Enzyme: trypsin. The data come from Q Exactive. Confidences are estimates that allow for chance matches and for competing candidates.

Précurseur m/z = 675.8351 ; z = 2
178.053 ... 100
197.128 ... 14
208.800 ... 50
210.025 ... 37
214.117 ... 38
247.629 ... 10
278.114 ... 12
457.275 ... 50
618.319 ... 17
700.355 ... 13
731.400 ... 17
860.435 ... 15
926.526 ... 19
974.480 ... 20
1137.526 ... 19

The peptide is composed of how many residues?
The peptide has 11 residues.

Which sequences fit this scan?
VNYNELNDTIR
ID confidence: confident

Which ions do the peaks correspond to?
214.12 b2, 974.48 y8, 1137.53 y9, 731.40 y6, 618.32 y5, 860.44 y7

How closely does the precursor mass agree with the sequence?
m/z calculated: 675.8360. Resulting error: -1.4 ppm.

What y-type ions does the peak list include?
y5, y6, y7, y8 and y9.